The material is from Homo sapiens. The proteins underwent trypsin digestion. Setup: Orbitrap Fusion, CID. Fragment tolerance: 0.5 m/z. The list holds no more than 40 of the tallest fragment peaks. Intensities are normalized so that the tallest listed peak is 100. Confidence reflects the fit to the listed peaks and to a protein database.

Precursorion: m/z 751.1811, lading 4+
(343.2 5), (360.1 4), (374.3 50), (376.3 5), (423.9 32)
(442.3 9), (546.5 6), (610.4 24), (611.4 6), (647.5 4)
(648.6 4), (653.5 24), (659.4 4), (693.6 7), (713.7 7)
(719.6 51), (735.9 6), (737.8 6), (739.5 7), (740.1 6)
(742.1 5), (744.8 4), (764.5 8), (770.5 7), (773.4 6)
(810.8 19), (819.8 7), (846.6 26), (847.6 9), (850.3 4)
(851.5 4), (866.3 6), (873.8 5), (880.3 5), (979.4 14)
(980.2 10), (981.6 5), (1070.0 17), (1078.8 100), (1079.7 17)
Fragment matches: 376.3 y1 | 546.5 y3 | 693.6 y4 | 764.5 y5 | 810.8 y14^2+ | 979.4 y17^2+ | 653.5 y17^3+ | 1078.8 y19^2+ | 719.6 y19^3+ | 343.2 b1 | 442.3 b2 | 610.4 b4 | 374.3 b5^2+ | 846.6 b6 | 423.9 b6^2+ | 1070.0 y19-H2O^2+ or y19-NH3^2+ | 611.4 b4 13C | 847.6 b6 13C
Proposed peptide: [TMT6plex]-IVPAHVPTPIQPTFGGATHSAFGLK[TMT6plex]
Posterior probability: 0.99
Chemical formula: C135[13C]8H223N33[15N]2O35; Measured neutral mass: 3000.695 Da; Order not fixed by the main ion series: P3-A4, P7-T8, P9-Q11, P12-S20, G23-L24